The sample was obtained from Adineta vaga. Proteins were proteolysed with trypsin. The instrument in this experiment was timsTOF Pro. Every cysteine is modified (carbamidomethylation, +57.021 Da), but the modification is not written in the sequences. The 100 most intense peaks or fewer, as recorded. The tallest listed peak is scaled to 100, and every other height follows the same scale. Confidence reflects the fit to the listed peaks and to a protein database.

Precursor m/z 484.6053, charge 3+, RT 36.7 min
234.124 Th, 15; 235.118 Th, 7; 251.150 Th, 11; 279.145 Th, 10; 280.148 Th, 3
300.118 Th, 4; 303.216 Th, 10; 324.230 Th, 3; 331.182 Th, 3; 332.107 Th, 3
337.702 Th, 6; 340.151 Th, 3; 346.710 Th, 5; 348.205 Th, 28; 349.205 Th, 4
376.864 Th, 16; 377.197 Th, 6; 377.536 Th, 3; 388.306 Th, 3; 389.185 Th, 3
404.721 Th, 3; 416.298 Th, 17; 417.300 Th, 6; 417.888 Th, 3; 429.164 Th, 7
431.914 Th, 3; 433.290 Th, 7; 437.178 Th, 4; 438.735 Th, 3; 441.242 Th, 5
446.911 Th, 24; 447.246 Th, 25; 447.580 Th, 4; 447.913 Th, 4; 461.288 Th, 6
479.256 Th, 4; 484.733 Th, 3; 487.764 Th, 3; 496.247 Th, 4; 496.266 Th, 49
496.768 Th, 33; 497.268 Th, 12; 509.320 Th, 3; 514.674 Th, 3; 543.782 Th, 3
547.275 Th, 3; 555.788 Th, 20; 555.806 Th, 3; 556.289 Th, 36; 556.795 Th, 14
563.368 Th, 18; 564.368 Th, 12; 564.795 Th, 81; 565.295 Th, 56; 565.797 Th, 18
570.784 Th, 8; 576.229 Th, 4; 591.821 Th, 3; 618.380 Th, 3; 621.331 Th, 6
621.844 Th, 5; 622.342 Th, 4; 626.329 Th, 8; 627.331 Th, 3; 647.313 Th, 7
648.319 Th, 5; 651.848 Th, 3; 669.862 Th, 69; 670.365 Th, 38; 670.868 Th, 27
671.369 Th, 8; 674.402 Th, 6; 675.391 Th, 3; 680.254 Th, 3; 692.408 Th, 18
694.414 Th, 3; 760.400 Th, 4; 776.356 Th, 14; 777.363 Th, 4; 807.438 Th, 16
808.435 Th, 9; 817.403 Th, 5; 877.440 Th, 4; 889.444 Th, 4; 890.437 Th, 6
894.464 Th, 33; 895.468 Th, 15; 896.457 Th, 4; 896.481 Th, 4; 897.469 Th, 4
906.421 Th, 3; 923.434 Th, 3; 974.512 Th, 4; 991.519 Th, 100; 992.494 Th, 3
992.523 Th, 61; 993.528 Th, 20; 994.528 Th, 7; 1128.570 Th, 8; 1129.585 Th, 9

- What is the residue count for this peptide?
  Its length is 12 residues.

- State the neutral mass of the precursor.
  Applying (m/z − 1.00728) × 3 yields 1450.794 Da.

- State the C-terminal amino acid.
  Arginine [R].

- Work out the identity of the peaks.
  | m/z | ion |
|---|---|
| 303.216 | y2 |
| 416.298 | y3 |
| 563.368 | y4 |
| 692.408 | y5 |
| 346.710 | y5++ |
| 807.438 | y6 |
| 894.464 | y7 |
| 991.519 | y8 |
| 496.266 | y8++ |
| 1128.570 | y9 |
| 564.795 | y9++ |
| 376.864 | y9+++ |
| 621.331 | y10++ |
| 669.862 | y11++ |
| 446.911 | y11+++ |
| 324.230 | b3 |
| 461.288 | b4 |
| 760.400 | b7 |
| 889.444 | b8 |
| 674.402 | y5-H2O |
| 675.391 | y5-NH3 |
| 337.702 | y5-H2O++ |
| 877.440 | y7-NH3 |
| 438.735 | y7-H2O++ |
| 555.788 | y9-H2O++ |
| 556.289 | y9-NH3++ |
| 433.290 | a4 |
| 235.118 | internal-HP |
| 251.150 | internal-IH |
| 300.118 | internal-PSD |
| 332.107 | internal-SDE |
| 348.205 | internal-PIH |
| 429.164 | internal-PSDE |
| 437.178 | internal-HPSD |
| 576.229 | internal-PSDEF |
| 647.313 | internal-PIHPSD |
| 349.205 | internal-PIH isotope |
| 377.197 | y9+++ isotope |
| 417.300 | y3 isotope |
| 447.246 | y11+++ isotope |
| 447.580 | y11+++ 2nd isotope |
| 447.913 | y11+++ 3rd isotope |
| 496.768 | y8++ isotope |
| 497.268 | y8++ 2nd isotope |
| 556.795 | y9-NH3++ isotope |
| 564.368 | y4 isotope |
| 565.295 | y9++ isotope |
| 565.797 | y9++ 2nd isotope |
| 648.319 | internal-PIHPSD isotope |
| 670.365 | y11++ isotope |
| 670.868 | y11++ 2nd isotope |
| 671.369 | y11++ 3rd isotope |
| 808.435 | y6 isotope |
| 895.468 | y7 isotope |
| 992.523 | y8 isotope |
| 993.528 | y8 2nd isotope |
| 994.528 | y8 3rd isotope |

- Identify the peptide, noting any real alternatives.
  IPIHPSDEFLKR
Est. probability: 99%
Competing matches: none